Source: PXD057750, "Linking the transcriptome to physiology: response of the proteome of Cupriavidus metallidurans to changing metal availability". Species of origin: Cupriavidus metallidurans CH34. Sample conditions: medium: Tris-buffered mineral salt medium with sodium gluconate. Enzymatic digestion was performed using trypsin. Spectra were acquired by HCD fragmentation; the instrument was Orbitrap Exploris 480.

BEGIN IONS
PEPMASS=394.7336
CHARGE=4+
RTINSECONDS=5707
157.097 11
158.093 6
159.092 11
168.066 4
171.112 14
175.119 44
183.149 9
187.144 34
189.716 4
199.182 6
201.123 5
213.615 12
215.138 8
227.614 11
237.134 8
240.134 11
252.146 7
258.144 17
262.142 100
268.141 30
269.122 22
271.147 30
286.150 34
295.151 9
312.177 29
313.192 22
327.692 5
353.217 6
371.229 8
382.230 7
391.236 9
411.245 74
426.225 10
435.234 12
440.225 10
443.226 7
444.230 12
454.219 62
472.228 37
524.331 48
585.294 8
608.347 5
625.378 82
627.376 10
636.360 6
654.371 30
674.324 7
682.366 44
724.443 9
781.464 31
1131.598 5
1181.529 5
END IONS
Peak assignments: internal GV = 157.10; y1-NH3 = 158.09; immonium W = 159.09; internal LG = 171.11; y1 = 175.12; internal TI-CO = 187.14; internal VT = 201.12; internal TI = 215.14; b3-H2O(2+) = 227.61; internal VH = 237.13; internal GVT-H2O = 240.13; internal GVT = 258.14; b2-H2O = 268.14; b2-NH3 = 269.12; b2 = 286.15; y2-NH3 = 295.15; y2 = 312.18; y5(2+) = 313.19; internal LGVT = 371.23; y7-H2O(2+) = 382.23; y7(2+) = 391.24; y3 = 411.25; a3 = 444.23; b3-H2O = 454.22; b3 = 472.23; y4 = 524.33; y5-NH3 = 608.35; y5 = 625.38; a5 = 654.37; b5 = 682.37; y6 = 724.44; y7 = 781.46
Best hit: ERWPLLGVTIVHR
Conf.: 0.99
Chemical formula: C73H118N22O17; Share of listed intensity explained: 75%; Bond coverage: 10 of 12; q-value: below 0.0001; Species: Cupriavidus metallidurans; Order not fixed by the main ion series: E1-R2, P4-L5